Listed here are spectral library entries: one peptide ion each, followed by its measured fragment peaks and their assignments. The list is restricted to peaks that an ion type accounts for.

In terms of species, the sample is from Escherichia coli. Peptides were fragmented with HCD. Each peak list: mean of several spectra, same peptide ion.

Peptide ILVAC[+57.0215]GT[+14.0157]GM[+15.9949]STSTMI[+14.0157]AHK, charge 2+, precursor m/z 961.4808
- 147.113:94 [y1]
- 199.180:508 [a2]
- 227.175:999 [b2]
- 266.161:163 [y2-H2O]
- 284.172:204 [y2]
- 284.197:104 [int. LVA]
- 326.243:306 [b3]
- 337.198:56 [y3-H2O]
- 355.208:242 [y3]
- 397.280:61 [b4]
- 482.308:112 [y4]
- 613.345:34 [y5]
- 754.339:60 [y14-H2O 2+]
- 754.840:65 [y14-H2O 2+ iso1]
- 801.429:27 [y7]
- 902.470:37 [y8]
- 971.497:46 [y9-H2O]
- 989.505:74 [y9]
- 1129.564:72 [y11-CH4SO]
- 1175.551:105 [y11-H2O]
- 1193.565:149 [y11]
- 1507.669:169 [y14-H2O]
- 1525.683:60 [y14]
Confidence in the match: 99%

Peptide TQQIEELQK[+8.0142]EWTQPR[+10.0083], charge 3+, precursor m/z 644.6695
- 101.071:699 [imm. Q]
- 102.055:356 [imm. E]
- 159.091:199 [imm. W]
- 185.127:324 [y1]
- 202.118:60 [a2]
- 212.102:186 [b2-H2O]
- 213.086:112 [b2-NH3]
- 230.113:693 [b2]
- 282.179:564 [y2]
- 341.144:70 [b3-NH3]
- 358.171:116 [b3]
- 410.237:164 [y3]
- 511.285:496 [y4]
- 679.347:53 [y5-H2O]
- 697.364:999 [y5]
- 808.394:141 [y6-H2O]
- 826.406:924 [y6]
- 962.515:716 [y7]
- 1072.555:90 [y8-H2O]
- 1073.549:161 [y8-NH3]
- 1090.573:388 [y8]
- 1203.654:194 [y9]
- 1332.693:100 [y10]
- 1461.734:131 [y11]
Confidence in the match: 99%